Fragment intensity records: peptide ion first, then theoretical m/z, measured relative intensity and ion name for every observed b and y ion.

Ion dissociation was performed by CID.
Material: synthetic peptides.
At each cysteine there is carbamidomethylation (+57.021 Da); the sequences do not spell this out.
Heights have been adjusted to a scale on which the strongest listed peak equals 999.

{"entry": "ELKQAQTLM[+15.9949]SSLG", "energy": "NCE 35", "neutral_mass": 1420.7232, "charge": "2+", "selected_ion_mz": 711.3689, "masses": [243.13, 276.16, 363.19, 371.23, 400.22, 499.29, 510.22, 530.28, 570.32, 573.79, 590.31, 617.31, 623.31, 646.85, 673.85, 698.38, 724.35, 799.43, 852.41, 912.51, 923.45, 1051.51, 1059.55, 1146.58, 1179.60, 1233.61, 1292.69], "heights": [45, 25, 112, 68, 10, 83, 473, 81, 162, 70, 856, 343, 338, 295, 999, 541, 347, 151, 280, 348, 148, 185, 324, 110, 79, 109, 2], "ion": ["b2", "y3", "y4", "b3", "b7^2", "b4", "y5", "b9^2", "b5", "b10^2", "y11^2", "b11^2", "y6", "y12^2", "b12^2", "b6", "y7", "b7", "y8", "b8", "y9", "y10", "b9", "b10", "y11", "b11", "y12"]}

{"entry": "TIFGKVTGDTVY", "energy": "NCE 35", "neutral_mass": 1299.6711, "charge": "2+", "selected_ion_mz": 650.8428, "masses": [182.08, 215.14, 281.15, 323.70, 362.21, 374.22, 382.20, 402.73, 419.23, 460.25, 470.24, 497.22, 510.77, 543.78, 547.32, 554.25, 560.31, 600.32, 646.39, 655.29, 747.44, 754.36, 804.46, 882.46, 919.49, 939.48, 1020.54, 1086.55, 1119.60, 1199.63], "heights": [4, 273, 95, 1, 84, 21, 77, 2, 26, 24, 39, 36, 361, 710, 313, 177, 917, 16, 7, 10, 544, 50, 59, 42, 206, 172, 390, 999, 425, 1], "ion": ["y1", "b2", "y2", "b6^2", "b3", "b7^2", "y3", "b8^2", "b4", "b9^2", "y9^2", "y4", "b10^2", "y10^2", "b5", "y5", "b11^2", "y11^2", "b6", "y6", "b7", "y7", "b8", "y8", "b9", "y9", "b10", "y10", "b11", "y11"]}

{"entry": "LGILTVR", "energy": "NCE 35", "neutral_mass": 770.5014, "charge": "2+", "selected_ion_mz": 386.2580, "masses": [171.11, 175.12, 274.19, 284.20, 301.21, 329.72, 375.24, 397.28, 488.32, 498.33, 597.40, 601.40, 658.42], "heights": [146, 40, 89, 425, 312, 5, 630, 146, 999, 41, 16, 363, 264], "ion": ["b2", "y1", "y2", "b3", "y5^2", "y6^2", "y3", "b4", "y4", "b5", "b6", "y5", "y6"]}